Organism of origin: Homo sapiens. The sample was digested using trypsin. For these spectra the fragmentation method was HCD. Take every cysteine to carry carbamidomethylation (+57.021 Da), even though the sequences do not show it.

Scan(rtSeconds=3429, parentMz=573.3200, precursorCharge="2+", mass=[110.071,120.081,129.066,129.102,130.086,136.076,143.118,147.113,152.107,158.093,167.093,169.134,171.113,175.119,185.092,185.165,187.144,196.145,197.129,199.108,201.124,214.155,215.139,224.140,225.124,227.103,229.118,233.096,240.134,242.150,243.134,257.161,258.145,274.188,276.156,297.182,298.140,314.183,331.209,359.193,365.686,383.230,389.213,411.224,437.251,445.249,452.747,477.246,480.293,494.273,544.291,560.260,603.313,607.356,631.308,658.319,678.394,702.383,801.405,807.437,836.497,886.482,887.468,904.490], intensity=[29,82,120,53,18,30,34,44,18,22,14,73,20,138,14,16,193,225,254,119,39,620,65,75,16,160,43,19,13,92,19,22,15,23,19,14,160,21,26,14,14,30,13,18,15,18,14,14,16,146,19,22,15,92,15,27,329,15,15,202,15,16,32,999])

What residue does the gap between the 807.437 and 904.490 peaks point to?
Spacing 97.053 -> proline (P), residue mass 97.053.

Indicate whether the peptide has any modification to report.
No, none.

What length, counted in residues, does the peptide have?
Number of residues: 10.

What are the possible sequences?
1) QIPEALGYVR - 99%

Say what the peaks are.
y8 (904.490) | a2 (214.155) | y6 (678.394) | y7 (807.437) | internal-PE (227.103) | internal-PEA (298.140) | y4 (494.273) | y1 (175.119) | internal-PE-CO (199.108) | b2 (242.150) | y5 (607.356) | b2-H2O (224.140) | internal-LG-CO (143.118) | y8-NH3 (887.468) | imm. Y (136.076) | y2 (274.188) | y1-NH3 (158.093) | y2-NH3 (257.161) | internal-LG (171.113) | internal-IPEA (411.224) | y8-H2O (886.482) | b2-NH3 (225.124) | y3 (437.251) | internal-PEALGY (631.308) | y4-NH3 (477.246) | y8 2+ (452.747)

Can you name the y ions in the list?
y1, y2, y3, y4, y5, y6, y7 and y8.

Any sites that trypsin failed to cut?
None.